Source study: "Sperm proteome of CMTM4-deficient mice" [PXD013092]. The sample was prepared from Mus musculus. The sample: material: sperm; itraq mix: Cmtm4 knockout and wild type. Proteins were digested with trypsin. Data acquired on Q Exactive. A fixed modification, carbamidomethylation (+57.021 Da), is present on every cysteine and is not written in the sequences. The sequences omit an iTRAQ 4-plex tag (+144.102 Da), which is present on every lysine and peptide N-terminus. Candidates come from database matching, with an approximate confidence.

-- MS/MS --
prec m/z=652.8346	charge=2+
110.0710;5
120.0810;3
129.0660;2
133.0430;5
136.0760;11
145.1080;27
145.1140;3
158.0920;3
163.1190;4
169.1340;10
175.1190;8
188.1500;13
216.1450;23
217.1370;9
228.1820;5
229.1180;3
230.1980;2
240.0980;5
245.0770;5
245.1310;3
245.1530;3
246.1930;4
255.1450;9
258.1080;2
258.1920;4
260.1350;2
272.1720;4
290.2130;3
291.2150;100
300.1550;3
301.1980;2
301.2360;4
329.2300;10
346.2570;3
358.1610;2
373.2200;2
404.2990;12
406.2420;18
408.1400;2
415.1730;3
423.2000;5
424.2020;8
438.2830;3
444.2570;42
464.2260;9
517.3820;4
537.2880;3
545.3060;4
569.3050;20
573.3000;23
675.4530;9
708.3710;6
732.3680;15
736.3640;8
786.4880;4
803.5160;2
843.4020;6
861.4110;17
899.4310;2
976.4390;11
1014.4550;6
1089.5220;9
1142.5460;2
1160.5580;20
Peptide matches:
* ALDEYYDK 99%
PTMs: only the fixed ones
Elemental formula: C54[13C]6H89N11[15N]2O19
Theoretical neutral mass: 1303.6540 Da
Share of listed intensity explained: 67%
Backbone bonds with an ion: 7 of 7
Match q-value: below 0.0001
Protein: V-type proton ATPase catalytic subunit A (Atp6v1a, P50516)
Residues: 460-467
Taxon: Mus musculus
Observed mass: 1303.655 Da
Order not shown by the fragments: none
Assigned peaks: 136.0760 (Imm-Y) | 145.1080 (cleaved tag) | 188.1500 (a1) | 216.1450 (b1) | 229.1180 (LD internal) | 245.0770 (DE internal) | 291.2150 (y1) | 301.2360 (a2) | 329.2300 (b2) | 358.1610 (LDE internal) | 406.2420 (y2) | 408.1400 (DEY internal) | 444.2570 (b3) | 545.3060 (a4) | 569.3050 (y3) | 573.3000 (b4) | 708.3710 (a5) | 732.3680 (y4) | 736.3640 (b5) | 843.4020 (y5-H2O) | 861.4110 (y5) | 899.4310 (b6) | 976.4390 (y6) | 1014.4550 (b7) | 1089.5220 (y7)